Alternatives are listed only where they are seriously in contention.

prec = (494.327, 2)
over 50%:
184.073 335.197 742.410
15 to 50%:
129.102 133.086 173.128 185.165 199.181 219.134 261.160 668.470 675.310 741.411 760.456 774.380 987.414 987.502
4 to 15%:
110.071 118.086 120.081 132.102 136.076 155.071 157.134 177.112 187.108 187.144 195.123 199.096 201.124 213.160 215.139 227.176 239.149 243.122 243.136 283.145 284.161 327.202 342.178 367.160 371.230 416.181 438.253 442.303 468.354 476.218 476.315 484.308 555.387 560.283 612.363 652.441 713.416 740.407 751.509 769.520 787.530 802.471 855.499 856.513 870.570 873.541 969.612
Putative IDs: {"TVKILITTV": "90%"}
Modified residues: none
Chemical formula: C46H86N10O13
Calculated monoisotopic mass: 986.6376 Da
Share of listed intensity explained: 15%
Neutral mass: 986.639 Da
Residues whose order the peaks leave open: T1-V2, K3-I4
What each peak is:
y2: 219.134
a2: 173.128
b6: 668.470
b5: 555.387
y7: 787.530
b7-H2O: 751.509
b7: 769.520
b4: 442.303
b2: 201.124
y1: 118.086
b8: 870.570

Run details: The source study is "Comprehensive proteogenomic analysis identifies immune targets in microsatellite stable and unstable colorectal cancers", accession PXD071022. The sample derives from Homo sapiens. Conditions of this sample: material: primary tumor tissue (colon); clinical group: colorectal adenocarcinoma; extract: HLA class I peptides (W6/32 immunoprecipitation). No protease was used to prepare these peptides. Acquisition was done on Orbitrap Ascend.